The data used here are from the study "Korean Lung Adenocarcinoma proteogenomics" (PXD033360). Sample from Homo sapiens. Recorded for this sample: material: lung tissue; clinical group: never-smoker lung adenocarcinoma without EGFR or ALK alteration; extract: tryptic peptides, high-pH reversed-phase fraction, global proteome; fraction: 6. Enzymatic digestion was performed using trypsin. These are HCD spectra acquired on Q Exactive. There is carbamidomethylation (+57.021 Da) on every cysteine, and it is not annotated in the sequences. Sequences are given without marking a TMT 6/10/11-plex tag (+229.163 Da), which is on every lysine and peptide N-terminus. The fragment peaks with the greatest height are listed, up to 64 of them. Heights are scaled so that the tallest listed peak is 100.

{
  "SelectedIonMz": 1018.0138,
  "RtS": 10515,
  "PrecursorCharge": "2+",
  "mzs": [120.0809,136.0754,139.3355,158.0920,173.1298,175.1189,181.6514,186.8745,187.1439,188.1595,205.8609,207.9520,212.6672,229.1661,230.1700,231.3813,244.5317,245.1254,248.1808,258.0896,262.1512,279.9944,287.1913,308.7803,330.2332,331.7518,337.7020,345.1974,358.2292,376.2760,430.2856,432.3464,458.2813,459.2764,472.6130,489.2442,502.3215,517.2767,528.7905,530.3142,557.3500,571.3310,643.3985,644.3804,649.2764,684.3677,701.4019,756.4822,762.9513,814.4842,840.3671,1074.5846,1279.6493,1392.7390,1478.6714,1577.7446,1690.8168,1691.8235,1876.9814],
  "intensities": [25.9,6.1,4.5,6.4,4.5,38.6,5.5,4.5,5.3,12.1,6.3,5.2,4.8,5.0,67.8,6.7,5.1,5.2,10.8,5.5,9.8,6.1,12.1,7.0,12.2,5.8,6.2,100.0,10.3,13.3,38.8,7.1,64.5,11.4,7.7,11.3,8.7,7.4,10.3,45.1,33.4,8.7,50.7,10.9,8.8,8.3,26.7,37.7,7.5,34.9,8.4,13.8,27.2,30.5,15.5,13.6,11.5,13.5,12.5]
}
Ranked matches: {"DLVSGLFSFSSCPFSR": 0.99}
Chemical formula: C89[13C]4H140N21[15N]O27S
Theoretical neutral mass: 2034.0084 Da
Precursor mass error: +2.3 ppm
Intensity explained: 55%
Bonds covered: 9 of 15
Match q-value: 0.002
Protein match: Ectonucleoside triphosphate diphosphohydrolase 2 (ENTPD2, Q9Y5L3)
Protein positions: 312-327
Precursor neutral mass: 2034.013 Da
Ion assignments: Imm-F = 120.08 | y_1-NH3 = 158.09 | y_1 = 175.12 | tag ion = 230.17 | y_2-NH3 = 245.13 | int. CP = 258.09 | y_2 = 262.15 | b_1 = 345.20 | a_2 = 430.29 | b_2 = 458.28 | y_4-NH3 = 489.24 | b_3 = 557.35 | b_4 = 644.38 | y_5-NH3 = 649.28 | b_5 = 701.40 | b_6 = 814.48 | y_7 = 840.37 | y_13 = 1478.67 | y_14 = 1577.74 | y_15 = 1690.82 | y_15 isotope = 1691.82